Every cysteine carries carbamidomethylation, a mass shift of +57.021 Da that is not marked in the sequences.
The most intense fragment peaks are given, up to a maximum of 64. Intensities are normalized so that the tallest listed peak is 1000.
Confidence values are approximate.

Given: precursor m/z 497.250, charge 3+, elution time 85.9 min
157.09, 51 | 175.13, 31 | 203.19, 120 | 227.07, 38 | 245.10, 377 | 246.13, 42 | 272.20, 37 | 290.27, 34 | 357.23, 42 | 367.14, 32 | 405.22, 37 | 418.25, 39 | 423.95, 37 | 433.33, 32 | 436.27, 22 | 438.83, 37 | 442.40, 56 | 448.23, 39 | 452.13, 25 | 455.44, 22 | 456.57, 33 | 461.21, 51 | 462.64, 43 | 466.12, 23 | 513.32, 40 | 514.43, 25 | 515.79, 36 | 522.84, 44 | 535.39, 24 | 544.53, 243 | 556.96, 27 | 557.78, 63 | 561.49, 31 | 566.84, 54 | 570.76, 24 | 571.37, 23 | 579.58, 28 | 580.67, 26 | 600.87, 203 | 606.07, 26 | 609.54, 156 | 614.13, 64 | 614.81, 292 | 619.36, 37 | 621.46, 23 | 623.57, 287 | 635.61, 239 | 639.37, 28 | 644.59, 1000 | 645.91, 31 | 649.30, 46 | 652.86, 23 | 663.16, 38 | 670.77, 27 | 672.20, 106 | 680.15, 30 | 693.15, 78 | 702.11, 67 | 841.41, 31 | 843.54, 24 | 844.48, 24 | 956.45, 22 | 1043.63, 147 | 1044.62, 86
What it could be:
1) SDSLGHMLKYIPE, 99%
Modifications: none | Monoisotopic mass: 1488.7283 Da | Neutral mass: 1488.728 Da | Order not fixed by the main ion series: S1-D2, H6-L8, K9-Y10
Assigned peaks: a_2 175.13, b_2 203.19, y_2-18 227.07, y_2 245.10, y_8^2 515.79, y_9^2 544.53, b_10^2 566.84, y_10^2 600.87, b_11-17^2 or b_11-18^2 614.81, b_11^2 623.57, y_11-18^2 635.61, y_11^2 644.59, y_5 649.30, b_12^2 672.20, b_8 841.41

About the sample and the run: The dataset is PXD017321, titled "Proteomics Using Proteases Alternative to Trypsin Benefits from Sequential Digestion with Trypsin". Source species: Schizosaccharomyces pombe OY26. Sample details: strain: oy26; material: whole cell lysate; extract: in-gel digest with GluC. Proteolytic enzyme: Glu-C. Data were collected with CID fragmentation on LTQ Orbitrap Elite. MS2 resolution: low (0.5 m/z tolerance).